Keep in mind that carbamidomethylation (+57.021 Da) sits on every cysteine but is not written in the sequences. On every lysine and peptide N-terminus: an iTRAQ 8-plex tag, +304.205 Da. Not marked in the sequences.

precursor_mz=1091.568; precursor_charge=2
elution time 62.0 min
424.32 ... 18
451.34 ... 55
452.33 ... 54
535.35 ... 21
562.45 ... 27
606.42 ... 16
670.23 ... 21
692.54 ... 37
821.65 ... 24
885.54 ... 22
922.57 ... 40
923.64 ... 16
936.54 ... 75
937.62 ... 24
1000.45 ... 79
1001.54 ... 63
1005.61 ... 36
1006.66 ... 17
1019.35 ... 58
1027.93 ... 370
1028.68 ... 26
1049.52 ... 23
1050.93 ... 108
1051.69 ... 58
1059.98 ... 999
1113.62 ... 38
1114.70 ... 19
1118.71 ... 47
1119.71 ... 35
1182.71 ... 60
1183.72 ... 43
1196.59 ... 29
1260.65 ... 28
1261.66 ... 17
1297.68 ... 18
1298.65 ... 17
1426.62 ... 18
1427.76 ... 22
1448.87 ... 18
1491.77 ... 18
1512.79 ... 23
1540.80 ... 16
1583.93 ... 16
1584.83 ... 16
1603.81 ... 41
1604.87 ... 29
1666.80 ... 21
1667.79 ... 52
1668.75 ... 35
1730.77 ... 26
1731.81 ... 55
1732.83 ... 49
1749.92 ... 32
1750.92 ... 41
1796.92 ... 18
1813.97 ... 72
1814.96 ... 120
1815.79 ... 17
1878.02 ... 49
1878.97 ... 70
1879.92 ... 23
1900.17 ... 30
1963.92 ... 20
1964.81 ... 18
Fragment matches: b6 at 1000.45; b6 isotope at 1001.54; y7 at 1182.71; b12 at 1731.81; y1 at 451.34; b1 at 452.33; b12 isotope at 1732.83; y7 isotope at 1183.72; b11 at 1603.81; y5 at 922.57; b7 at 1113.62; y3 at 692.54; b11 isotope at 1604.87; b8 at 1260.65; y2-NH3 at 562.45; y12 at 1730.77; y4 at 821.65; y10 at 1512.79; b5 at 885.54; y6^2+ at 535.35; b7 isotope at 1114.70; a1 at 424.32; b8 isotope at 1261.66; y5 isotope at 923.64
Best candidate: FM[Oxidation]ATNDLM[Oxidation]TELQK
Probability: 0.99
Could also be: none in contention
Modified residues: oxidation on M2 and oxidation on M8 | Elemental formula: C80[13C]14H156N22[15N]2O30S2 | Theoretical neutral mass: 2181.1271 Da | Explained intensity: 25% | Bonds covered: 10 of 12 | Source protein: Cullin-associated NEDD8-dissociated protein 1 (Cand1, P97536) | Neutral mass: 2181.121 Da | Order taken from the database: M2-A3, T4-N5

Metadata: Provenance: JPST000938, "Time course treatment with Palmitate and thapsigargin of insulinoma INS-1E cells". Sample organism: Rattus rattus. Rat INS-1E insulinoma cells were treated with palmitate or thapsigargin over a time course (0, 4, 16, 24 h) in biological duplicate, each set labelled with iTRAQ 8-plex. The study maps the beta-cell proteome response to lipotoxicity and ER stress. The protease here was trypsin. Acquisition details: instrument LTQ Orbitrap Velos, fragmentation CID. Low-resolution MS/MS; allow 0.5 m/z on fragment masses.